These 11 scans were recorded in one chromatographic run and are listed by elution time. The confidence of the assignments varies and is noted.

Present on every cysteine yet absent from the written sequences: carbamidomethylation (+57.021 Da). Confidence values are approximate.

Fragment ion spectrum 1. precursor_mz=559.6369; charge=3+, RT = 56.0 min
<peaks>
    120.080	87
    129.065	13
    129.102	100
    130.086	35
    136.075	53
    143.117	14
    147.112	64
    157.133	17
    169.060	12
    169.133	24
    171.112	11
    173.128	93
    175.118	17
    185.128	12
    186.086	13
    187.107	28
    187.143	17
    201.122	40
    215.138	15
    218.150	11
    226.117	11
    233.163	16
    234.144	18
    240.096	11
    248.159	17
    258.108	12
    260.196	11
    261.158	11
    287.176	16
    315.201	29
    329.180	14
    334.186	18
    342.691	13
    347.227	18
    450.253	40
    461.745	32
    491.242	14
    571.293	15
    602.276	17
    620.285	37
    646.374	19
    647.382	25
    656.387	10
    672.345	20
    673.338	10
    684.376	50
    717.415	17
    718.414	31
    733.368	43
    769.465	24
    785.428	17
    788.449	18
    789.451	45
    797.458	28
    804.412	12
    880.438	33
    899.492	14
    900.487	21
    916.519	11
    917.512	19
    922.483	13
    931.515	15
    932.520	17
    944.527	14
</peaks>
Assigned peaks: 147.112 [y1 +K], 234.144 [y2 +S], 491.242 [y4 +QE], 620.285 [y5 +Q[+0.9840]], 733.368 [y6 +I], 880.438 [y7 +F], 185.128 [b2 +IA], 684.376 [b6], 342.691 [b6++], 797.458 [b7 +L], 944.527 [b8 +F], 129.102 [y1-H2O], 130.086 [y1-NH3], 602.276 [y5-H2O], 157.133 [a2], 769.465 [a7], 120.080 [imm. F]
Proposed peptides:
#1 IARNTQLFIQ[+0.9840]QESK | 0.95
Share of listed intensity explained: 38%
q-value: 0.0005

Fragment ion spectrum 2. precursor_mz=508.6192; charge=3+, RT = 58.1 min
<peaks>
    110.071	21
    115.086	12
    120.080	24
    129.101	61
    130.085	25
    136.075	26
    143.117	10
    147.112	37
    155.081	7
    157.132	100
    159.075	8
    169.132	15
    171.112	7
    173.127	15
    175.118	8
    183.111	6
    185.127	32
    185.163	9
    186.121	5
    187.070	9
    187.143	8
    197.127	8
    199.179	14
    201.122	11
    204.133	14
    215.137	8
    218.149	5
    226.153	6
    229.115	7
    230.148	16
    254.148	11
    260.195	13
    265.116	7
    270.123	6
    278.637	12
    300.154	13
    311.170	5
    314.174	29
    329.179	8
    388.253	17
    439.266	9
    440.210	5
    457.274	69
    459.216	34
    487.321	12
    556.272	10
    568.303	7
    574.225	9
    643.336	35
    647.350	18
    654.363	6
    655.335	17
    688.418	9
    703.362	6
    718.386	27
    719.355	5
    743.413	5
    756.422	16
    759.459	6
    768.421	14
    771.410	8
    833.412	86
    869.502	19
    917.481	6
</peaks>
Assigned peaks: 147.112 [y1 +K], 204.133 [y2 +G], 457.274 [y5 +PGV], 643.336 [y7 +GE], 756.422 [y8 +I], 869.502 [y9 +L], 230.148 [b2 +TK], 459.216 [b4 +N[+0.9840]N], 556.272 [b5 +P], 278.637 [b5++], 655.335 [b6 +V], 768.421 [b7 +L], 129.101 [y1-H2O], 130.085 [y1-NH3], 186.121 [y2-H2O], 568.303 [y6-H2O], 270.123 [b5-NH3++], 254.148 [internal PGV], 300.154 [internal IGE], 311.170 [internal NPV]
Proposed peptides:
#1 TKN[+0.9840]NPVLIGEPGVGK | 0.55
#2 TKNN[+0.9840]PVLIGEPGVGK | 0.45
The site of the modification is ambiguous.

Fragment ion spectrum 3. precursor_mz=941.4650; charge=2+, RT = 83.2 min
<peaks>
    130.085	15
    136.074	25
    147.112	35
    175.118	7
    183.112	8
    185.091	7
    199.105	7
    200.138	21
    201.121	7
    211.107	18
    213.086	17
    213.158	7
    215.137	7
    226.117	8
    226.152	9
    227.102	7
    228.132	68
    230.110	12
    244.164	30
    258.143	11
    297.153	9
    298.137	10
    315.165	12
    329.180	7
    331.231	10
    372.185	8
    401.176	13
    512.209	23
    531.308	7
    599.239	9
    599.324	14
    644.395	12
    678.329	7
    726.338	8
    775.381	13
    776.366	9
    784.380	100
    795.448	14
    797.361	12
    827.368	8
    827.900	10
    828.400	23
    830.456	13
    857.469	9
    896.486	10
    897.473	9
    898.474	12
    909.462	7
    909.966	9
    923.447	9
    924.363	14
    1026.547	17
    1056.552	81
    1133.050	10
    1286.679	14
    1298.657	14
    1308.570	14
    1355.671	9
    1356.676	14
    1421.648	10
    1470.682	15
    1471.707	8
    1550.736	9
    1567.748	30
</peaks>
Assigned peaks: 147.112 [y1 +K], 331.231 [y3 +AI], 531.308 [y5 +AE], 644.395 [y6 +L], 830.456 [y8 +GE], 1056.552 [y10 +PE], 1298.657 [y13 +GGQ], 1355.671 [y14 +G], 1470.682 [y15 +N[+0.9840]], 1567.748 [y16 +P], 784.380 [y16++], 827.900 [y17++ +S], 228.132 [b2 +NL], 315.165 [b3 +S], 130.085 [y1-NH3], 1550.736 [y16-NH3], 775.381 [y16-H2O++], 211.107 [b2-NH3], 297.153 [b3-H2O], 298.137 [b3-NH3], 200.138 [a2], 183.112 [internal LS-H2O], 185.091 [internal SP], 199.105 [internal PE-CO], 201.121 [internal LS], 213.086 [internal PN[+0.9840]], 226.117 [internal QP], 227.102 [internal PE], 512.209 [internal PN[+0.9840]GGGQ], 1356.676 [y14 M+1]
Proposed peptides:
#1 NLSPN[+0.9840]GGGQPEGELAEAIK | 0.98
Share of listed intensity explained: 61%
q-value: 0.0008

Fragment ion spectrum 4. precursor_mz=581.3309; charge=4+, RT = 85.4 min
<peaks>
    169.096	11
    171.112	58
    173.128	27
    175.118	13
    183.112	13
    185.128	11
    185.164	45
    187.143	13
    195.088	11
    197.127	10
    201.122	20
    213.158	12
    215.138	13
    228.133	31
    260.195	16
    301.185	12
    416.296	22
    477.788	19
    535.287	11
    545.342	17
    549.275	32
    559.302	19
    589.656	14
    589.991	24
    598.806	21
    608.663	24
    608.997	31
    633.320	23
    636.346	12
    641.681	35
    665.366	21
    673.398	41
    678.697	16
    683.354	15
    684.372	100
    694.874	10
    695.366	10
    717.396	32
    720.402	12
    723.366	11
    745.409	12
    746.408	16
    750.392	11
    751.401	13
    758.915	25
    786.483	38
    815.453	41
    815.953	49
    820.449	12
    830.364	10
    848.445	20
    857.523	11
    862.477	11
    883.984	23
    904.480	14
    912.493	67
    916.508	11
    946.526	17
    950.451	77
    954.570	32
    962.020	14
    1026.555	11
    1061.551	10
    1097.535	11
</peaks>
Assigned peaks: 416.296 [y3 +LRK], 545.342 [y4 +E], 673.398 [y5 +Q], 786.483 [y6 +L], 857.523 [y7 +A], 954.570 [y8 +P], 477.788 [y8++], 758.915 [y12++], 815.453 [y13++ +I], 883.984 [y14++ +H], 589.656 [y14+++], 912.493 [y15++ +G], 608.663 [y15+++], 962.020 [y16++ +V], 641.681 [y16+++], 665.366 [y17+++ +A], 684.372 [y18+++ +G], 717.396 [y19+++ +V], 171.112 [b2 +GL], 750.392 [y12-NH3++], 169.096 [internal PA], 185.128 [internal AL], 185.164 [internal LV-CO], 195.088 [internal GH], 213.158 [internal LV], 228.133 [internal VGA], 589.991 [y14+++ M+1], 608.997 [y15+++ M+1], 815.953 [y13++ M+1]
Proposed peptides:
#1 GLVGAVGHIERYNPALQELRK picked at isotope +2 | 0.99
Share of listed intensity explained: 60%
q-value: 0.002

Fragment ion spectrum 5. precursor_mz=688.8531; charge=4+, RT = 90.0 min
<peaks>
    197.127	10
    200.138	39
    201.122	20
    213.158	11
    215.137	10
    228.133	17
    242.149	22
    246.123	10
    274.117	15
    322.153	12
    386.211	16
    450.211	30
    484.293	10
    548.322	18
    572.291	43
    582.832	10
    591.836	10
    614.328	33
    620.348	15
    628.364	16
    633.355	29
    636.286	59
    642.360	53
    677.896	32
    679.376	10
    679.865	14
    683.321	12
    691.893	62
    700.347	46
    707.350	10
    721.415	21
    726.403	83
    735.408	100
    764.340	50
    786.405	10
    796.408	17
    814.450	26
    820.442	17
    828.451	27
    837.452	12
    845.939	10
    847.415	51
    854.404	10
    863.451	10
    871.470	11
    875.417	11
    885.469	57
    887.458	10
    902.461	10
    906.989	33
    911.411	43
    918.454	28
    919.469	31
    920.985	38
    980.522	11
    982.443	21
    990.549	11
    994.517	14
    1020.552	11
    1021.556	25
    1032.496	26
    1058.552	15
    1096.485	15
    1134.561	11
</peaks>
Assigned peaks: 322.153 [y2 +M[+15.9949]R], 450.211 [y3 +Q], 636.286 [y4 +W], 764.340 [y5 +Q], 911.411 [y6 +F], 982.443 [y7 +A], 1096.485 [y8 +N], 484.293 [b9++], 548.322 [b10++ +Q], 591.836 [b11++ +S], 642.360 [b12++ +T], 691.893 [b13++ +V], 735.408 [b14++ +S], 828.451 [b15++ +W], 885.469 [b16++ +N], 920.985 [b17++ +A], 614.328 [b17+++], 994.517 [b18++ +F], 1058.552 [b19++ +Q], 386.211 [y3-CH4SO], 572.291 [y4-CH4SO], 700.347 [y5-CH4SO], 847.415 [y6-CH4SO], 918.454 [y7-CH4SO], 1032.496 [y8-CH4SO], 582.832 [b11-H2O++], 633.355 [b12-H2O++], 726.403 [b14-H2O++], 201.122 [internal VT], 246.123 [internal SW-CO], 274.117 [internal SW]
Proposed peptides:
#1 VRNVRVTAAQSTVSWNAFQWQM[+15.9949]R picked at isotope +1 | 0.99
Share of listed intensity explained: 67%
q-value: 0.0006

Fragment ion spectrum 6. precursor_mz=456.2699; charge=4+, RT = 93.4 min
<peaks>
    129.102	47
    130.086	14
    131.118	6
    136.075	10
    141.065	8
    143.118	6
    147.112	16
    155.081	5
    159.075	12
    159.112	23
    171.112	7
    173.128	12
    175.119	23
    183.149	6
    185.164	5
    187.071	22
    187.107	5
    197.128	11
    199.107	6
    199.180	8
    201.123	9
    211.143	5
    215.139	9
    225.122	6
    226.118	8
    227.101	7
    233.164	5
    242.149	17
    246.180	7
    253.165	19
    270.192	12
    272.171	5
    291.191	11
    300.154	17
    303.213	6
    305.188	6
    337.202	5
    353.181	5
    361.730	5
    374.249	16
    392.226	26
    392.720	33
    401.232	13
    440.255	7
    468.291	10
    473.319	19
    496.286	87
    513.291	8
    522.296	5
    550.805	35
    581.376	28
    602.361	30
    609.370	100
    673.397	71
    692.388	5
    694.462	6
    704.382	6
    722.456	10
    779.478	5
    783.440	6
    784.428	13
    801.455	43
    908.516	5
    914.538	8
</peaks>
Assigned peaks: nothing assigned
Proposed peptides: unknown

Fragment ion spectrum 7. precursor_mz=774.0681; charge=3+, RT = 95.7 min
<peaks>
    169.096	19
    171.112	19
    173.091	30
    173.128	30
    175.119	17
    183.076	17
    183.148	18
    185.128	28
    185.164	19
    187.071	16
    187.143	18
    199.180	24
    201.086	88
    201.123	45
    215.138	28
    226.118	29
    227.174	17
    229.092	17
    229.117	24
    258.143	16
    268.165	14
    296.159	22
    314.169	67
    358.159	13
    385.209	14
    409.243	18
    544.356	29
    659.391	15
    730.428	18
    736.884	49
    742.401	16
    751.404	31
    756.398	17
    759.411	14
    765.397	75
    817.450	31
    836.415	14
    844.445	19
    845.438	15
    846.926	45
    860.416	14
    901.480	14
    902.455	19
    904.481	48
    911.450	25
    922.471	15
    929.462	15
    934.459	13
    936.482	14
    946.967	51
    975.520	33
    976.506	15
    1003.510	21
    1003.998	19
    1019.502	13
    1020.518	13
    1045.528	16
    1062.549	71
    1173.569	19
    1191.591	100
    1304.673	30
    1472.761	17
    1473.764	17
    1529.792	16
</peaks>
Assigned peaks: 544.356 [y5], 817.450 [y8 +SAD], 904.481 [y9 +S], 975.520 [y10 +A], 1062.549 [y11 +S], 1191.591 [y12 +E], 1304.673 [y13 +I], 1472.761 [y15 +PA], 736.884 [y15++], 1529.792 [y16 +G], 765.397 [y16++], 846.926 [y17++ +Y], 911.450 [y18++ +E], 946.967 [y19++ +A], 1003.510 [y20++ +L], 201.086 [b2 +EA], 314.169 [b3 +L], 201.123 [y2-NH3], 1045.528 [y11-NH3], 1173.569 [y12-H2O], 756.398 [y16-H2O++], 183.076 [b2-H2O], 296.159 [b3-H2O], 409.243 [b4-H2O], 173.091 [a2], 169.096 [internal PA], 171.112 [internal VA], 185.128 [internal AL], 187.071 [internal AD], 199.180 [internal LL-CO], 226.118 [internal GPA], 227.174 [internal LL], 1473.764 [y15 M+1]
Proposed peptides:
#1 EALLAEYGPAIESASSADVARAK picked at isotope +1 | 0.99
Share of listed intensity explained: 68%
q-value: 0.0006

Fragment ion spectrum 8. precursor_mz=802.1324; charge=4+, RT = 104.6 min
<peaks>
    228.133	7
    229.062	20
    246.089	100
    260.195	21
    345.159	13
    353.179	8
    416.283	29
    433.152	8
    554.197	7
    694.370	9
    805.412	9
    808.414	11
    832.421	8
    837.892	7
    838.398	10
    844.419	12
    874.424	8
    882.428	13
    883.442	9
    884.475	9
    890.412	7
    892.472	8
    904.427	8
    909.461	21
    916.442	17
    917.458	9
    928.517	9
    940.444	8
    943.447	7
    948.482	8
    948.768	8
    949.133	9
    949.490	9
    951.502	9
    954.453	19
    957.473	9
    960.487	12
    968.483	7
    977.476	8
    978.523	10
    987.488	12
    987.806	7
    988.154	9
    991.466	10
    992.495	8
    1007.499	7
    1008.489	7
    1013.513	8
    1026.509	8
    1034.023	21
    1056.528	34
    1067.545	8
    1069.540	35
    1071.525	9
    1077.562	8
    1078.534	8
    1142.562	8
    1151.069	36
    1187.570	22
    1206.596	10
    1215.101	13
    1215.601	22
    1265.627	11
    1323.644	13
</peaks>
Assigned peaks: 260.195 [y2 +LK], 416.283 [y4 +GV], 694.370 [y6 +YD], 808.414 [y7 +N], 909.461 [y8 +T], 1056.528 [y9 +F], 1187.570 [y10 +M], 960.487 [y17++], 1034.023 [y18++ +F], 1069.540 [y19++ +A], 1151.069 [y20++ +Y], 1215.101 [y21++ +Q], 1265.627 [y22++ +T], 882.428 [y23+++ +D], 954.453 [y25+++ +DT], 246.089 [b2 +MN], 345.159 [b3 +V], 1142.562 [y20-NH3++], 1206.596 [y21-NH3++], 229.062 [b2-NH3], 228.133 [internal VAG], 433.152 [internal DTDT], 1215.601 [y21++ M+1]
Proposed peptides:
#1 MNVDTDTQYAFTR[+14.0157]PVAGHMFTNYDGVLK | 0.80

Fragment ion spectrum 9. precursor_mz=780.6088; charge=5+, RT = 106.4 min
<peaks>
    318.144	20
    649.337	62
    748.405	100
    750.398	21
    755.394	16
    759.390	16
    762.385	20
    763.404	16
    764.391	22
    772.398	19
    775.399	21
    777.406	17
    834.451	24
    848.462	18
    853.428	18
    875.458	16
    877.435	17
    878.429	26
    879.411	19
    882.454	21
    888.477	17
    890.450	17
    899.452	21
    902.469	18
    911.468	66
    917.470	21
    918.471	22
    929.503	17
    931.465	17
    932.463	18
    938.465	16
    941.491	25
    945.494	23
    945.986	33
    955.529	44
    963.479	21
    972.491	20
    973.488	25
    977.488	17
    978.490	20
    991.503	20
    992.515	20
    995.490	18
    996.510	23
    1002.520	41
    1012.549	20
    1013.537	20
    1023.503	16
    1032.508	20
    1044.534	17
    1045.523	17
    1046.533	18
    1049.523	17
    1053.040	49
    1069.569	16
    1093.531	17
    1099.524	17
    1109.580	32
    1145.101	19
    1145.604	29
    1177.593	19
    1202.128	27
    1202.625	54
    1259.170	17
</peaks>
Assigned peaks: 848.462 [y7], 917.470 [y17++], 1002.520 [y19++ +GI], 1053.040 [y20++ +T], 1109.580 [y21++ +L], 1145.101 [y22++ +A], 1202.128 [y23++ +N], 649.337 [b7], 748.405 [b8 +V], 911.468 [b9 +Y], 1044.534 [y20-NH3++], 1145.604 [y22++ M+1], 1202.625 [y23++ M+1]
Proposed peptides:
#1 VHAVGGQVYIDGANLNALTGIARPGEFGGDVSHLNLHK picked at isotope +2 | 0.65
#2 VHAVGGQVYIDGANLN[+0.9840]ALTGIARPGEFGGDVSHLNLHK picked at isotope +1 | 0.15
#3 VHAVGGQVYIDGAN[+0.9840]LNALTGIARPGEFGGDVSHLNLHK picked at isotope +1 | 0.10
Either deamidation, or the instrument picked a heavier isotope.

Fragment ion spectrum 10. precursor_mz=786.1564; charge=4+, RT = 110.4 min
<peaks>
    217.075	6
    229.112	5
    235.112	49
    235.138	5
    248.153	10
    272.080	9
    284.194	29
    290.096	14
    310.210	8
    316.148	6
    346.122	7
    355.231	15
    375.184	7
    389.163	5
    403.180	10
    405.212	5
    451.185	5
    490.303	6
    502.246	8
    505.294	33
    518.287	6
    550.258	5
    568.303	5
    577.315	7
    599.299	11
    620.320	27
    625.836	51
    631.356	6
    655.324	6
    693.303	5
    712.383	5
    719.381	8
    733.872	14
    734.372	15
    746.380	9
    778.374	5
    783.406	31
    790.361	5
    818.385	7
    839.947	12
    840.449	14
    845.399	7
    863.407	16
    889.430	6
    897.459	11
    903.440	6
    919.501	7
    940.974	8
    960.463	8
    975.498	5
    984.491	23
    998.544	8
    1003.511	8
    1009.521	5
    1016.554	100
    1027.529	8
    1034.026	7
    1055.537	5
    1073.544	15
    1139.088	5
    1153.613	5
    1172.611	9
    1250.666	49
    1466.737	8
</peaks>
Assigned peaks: 505.294 [y5], 620.320 [y6 +D], 719.381 [y7 +V], 919.501 [y9 +SI], 1016.554 [y10 +P], 1153.613 [y11 +H], 577.315 [y11++], 1250.666 [y12 +P], 625.836 [y12++], 1466.737 [y14 +TD], 733.872 [y14++], 783.406 [y15++ +V], 839.947 [y16++ +I], 897.459 [y17++ +D], 940.974 [y18++ +S], 984.491 [y19++ +S], 1034.026 [y20++ +V], 1139.088 [y22++ +PL], 284.194 [b3 +GIL], 355.231 [b4 +A], 734.372 [b7 +YSE], 863.407 [b8 +E], 960.463 [b9 +P], 1073.544 [b10 +L], 1172.611 [b11 +V], 998.544 [y10-H2O], 568.303 [y11-H2O++], 845.399 [b8-H2O], 1055.537 [b10-H2O], 290.096 [internal SSD], 310.210 [internal PLV], 316.148 [internal SDI], 346.122 [internal SEE], 389.163 [internal VSSD], 403.180 [internal SSDI], 599.299 [internal PLVSSD], 631.356 [internal PHPSIV], 840.449 [y16++ M+1]
Proposed peptides:
#1 GILAYSEEPLVSSDIVTDPHPSIVDSGLTK picked at isotope +2 | 0.99
Share of listed intensity explained: 75%
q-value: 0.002

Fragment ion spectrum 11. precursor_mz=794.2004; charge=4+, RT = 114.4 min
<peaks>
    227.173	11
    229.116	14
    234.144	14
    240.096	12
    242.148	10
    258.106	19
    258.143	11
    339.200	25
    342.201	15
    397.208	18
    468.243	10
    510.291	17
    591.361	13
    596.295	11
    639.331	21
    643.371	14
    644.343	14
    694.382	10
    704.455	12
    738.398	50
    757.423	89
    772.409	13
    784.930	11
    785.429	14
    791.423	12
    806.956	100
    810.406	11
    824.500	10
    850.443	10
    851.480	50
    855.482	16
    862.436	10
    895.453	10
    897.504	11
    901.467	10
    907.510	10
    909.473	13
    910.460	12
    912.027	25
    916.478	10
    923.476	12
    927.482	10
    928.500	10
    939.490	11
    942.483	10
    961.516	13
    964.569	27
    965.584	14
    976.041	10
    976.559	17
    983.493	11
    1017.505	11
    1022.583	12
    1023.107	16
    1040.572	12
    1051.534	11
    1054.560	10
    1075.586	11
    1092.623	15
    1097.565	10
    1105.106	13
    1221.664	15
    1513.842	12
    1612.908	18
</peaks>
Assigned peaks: 234.144 [y2 +SK], 397.208 [y3 +Y], 510.291 [y4 +L], 639.331 [y5 +E], 738.398 [y6 +V], 851.480 [y7 +I], 964.569 [y8 +L], 1092.623 [y9 +Q], 1221.664 [y10 +E], 227.173 [b2 +IL], 591.361 [b5 +VHQ], 643.371 [b11++], 1513.842 [b13 +ID], 757.423 [b13++], 1612.908 [b14 +V], 806.956 [b14++], 855.482 [b15++ +P], 912.027 [b16++ +L], 976.041 [b17++ +Q], 1040.572 [b18++ +E], 1075.586 [y9-NH3], 229.116 [internal ID], 240.096 [internal QE-H2O], 242.148 [internal QL], 258.106 [internal QE], 339.200 [internal QLP], 342.201 [internal IVE], 468.243 [internal QLPE]
Proposed peptides:
#1 ILVHQLPERAQIDVPLQEQLIVELYSK picked at isotope +2 | 0.98
Share of listed intensity explained: 62%
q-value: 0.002

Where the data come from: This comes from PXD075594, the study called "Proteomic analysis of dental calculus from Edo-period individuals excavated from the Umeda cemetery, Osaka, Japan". Recorded for this sample: organism: Homo sapiens; material: dental calculus (archaeological). Protease: trypsin. Data were collected with HCD fragmentation on Q Exactive Plus.